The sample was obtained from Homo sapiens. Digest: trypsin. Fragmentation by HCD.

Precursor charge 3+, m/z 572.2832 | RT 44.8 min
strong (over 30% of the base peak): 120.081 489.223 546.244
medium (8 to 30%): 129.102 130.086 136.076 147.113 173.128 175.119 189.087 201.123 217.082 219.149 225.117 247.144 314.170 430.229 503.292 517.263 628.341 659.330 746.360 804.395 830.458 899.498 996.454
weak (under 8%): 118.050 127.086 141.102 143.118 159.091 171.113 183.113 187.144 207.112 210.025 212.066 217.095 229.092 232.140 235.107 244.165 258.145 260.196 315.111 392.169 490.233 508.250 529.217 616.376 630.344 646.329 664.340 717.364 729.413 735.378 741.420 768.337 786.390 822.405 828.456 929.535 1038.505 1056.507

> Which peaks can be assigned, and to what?
m/z 120.081: imm. F
m/z 143.118: int GL-CO
m/z 171.113: int GL
m/z 173.128: int SL-CO
m/z 175.119: y1+
m/z 183.113: int SL-H2O
m/z 201.123: int SL
m/z 207.112: int SF-CO
m/z 217.095: int SF-H2O
m/z 232.140: y2+
m/z 235.107: int SF
m/z 258.145: int VAS
m/z 315.111: int GPC(cam)
m/z 392.169: y3+
m/z 489.223: y4+
m/z 508.250: b5+
m/z 529.217: y5-NH3+
m/z 546.244: y5+
m/z 646.329: b7-H2O+
m/z 659.330: y6+
m/z 664.340: b7+
m/z 717.364: b8-H2O+
m/z 735.378: b8+
m/z 746.360: y7+
m/z 804.395: b9-H2O+
m/z 822.405: b9+
m/z 1038.505: b11-H2O+
m/z 1056.507: b11+

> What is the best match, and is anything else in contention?
EGLAHGVASFSLGPC(cam)GR [99%]

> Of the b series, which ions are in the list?
b5, b7, b8, b9 and b11.

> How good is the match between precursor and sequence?
By calculation the m/z is 572.2825, which means an error of +1.2 ppm.